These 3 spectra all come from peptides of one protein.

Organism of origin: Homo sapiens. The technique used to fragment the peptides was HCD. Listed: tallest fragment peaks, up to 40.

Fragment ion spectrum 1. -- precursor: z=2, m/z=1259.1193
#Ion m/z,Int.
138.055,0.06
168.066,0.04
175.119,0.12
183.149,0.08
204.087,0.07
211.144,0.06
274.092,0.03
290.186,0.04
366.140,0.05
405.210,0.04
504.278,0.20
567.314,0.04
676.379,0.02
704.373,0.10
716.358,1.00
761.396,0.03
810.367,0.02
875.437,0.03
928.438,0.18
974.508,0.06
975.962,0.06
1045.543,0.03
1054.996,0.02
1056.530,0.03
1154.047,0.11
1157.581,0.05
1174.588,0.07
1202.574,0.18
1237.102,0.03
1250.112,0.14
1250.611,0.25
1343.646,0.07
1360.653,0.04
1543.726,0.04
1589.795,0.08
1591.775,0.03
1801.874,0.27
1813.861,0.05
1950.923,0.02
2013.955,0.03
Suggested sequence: LPPTSAHGNVAEGETKPDPDVTER, almost certain, 99%
Ion assignments: 716.36 [y6], 1801.87 [b18], 1250.61 [precursor-NH3++], 504.28 [y4], 928.44 [y8], 1202.57 [y23++], 1250.11 [precursor-H2O++], 175.12 [y1], 1154.05 [y22++], 704.37 [b7], 1589.80 [b16], 183.15 [a2], 1343.65 [y12], 1174.59 [b12], 974.51 [b10], 211.14 [b2], 975.96 [y18++], 1157.58 [y10], 1813.86 [y17], 1543.73 [y14], 1360.65 [b14], 405.21 [y3], 567.31 [b6], 290.19 [b3-H2O], 1045.54 [b11], 875.44 [b9], 2013.96 [b20], 1056.53 [y9], 761.40 [b8], 1055.00 [y20++], 1950.92 [y18], 676.38 [a7]

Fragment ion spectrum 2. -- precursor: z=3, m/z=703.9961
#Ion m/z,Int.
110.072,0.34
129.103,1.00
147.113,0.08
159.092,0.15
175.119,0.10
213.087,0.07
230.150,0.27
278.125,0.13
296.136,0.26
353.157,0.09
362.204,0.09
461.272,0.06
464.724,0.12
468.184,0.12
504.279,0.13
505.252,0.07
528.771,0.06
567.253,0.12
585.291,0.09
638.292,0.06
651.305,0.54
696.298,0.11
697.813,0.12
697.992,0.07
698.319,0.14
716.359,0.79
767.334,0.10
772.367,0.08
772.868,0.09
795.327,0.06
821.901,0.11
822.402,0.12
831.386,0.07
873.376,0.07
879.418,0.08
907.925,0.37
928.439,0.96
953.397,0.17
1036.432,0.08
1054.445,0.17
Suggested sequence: SAHGN[+0.9840]VAEGETKPDPDVTER, almost certain, 99%
Ion assignments: 928.44 [y8], 716.36 [y6], 651.31 [y18+++], 907.93 [y17++], 110.07 [imm. H], 230.15 [internal-TK], 296.14 [b3], 1054.45 [b11], 953.40 [b10], 698.32 [precursor-NH3+++], 278.13 [b3-H2O], 504.28 [y4], 567.25 [b6], 697.81 [b14++], 822.40 [y15++ isotope], 468.18 [b5], 464.72 [y8++], 821.90 [y15++], 175.12 [y1], 767.33 [b8], 772.87 [y14++ isotope], 353.16 [b4], 1036.43 [b11-H2O], 879.42 [y16++], 772.37 [y14++], 831.39 [y7], 697.99 [precursor-H2O+++], 213.09 [internal-PD], 528.77 [y9++], 638.29 [b7]

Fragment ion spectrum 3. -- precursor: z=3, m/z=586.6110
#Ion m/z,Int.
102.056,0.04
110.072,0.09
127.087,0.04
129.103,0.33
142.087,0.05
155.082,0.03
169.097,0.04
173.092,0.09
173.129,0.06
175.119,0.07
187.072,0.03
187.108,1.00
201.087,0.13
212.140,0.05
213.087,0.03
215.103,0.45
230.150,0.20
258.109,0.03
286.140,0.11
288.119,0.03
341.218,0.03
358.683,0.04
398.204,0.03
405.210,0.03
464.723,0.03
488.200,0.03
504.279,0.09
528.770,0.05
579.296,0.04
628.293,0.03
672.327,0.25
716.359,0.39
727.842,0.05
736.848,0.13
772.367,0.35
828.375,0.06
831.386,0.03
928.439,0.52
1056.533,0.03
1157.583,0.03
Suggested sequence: N[+0.9840]VAEGETKPDPDVTER, almost certain, 99%
Ion assignments: 187.11 [a2], 928.44 [y8], 215.10 [b2], 716.36 [y6], 772.37 [y14++], 672.33 [y12++], 230.15 [internal-TK], 736.85 [y13++], 201.09 [internal-AE], 286.14 [b3], 504.28 [y4], 173.09 [internal-AE-CO], 175.12 [y1], 528.77 [y9++], 727.84 [b14++], 212.14 [internal-TK-H2O], 579.30 [y10++], 102.06 [imm. E], 358.68 [y6++], 187.07 [internal-EG], 405.21 [y3], 213.09 [internal-PD], 258.11 [internal-AEG], 464.72 [y8++], 831.39 [y7], 288.12 [internal-GET], 1056.53 [y9], 1157.58 [y10]

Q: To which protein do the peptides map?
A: Hemopexin (HPX, P02790).

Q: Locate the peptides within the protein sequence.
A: LPPTSAHGNVAEGETKPDPDVTER (26-49), SAHGNVAEGETKPDPDVTER (30-49), NVAEGETKPDPDVTER (34-49).

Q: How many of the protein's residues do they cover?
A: Of 462 residues, they cover 24 (5%).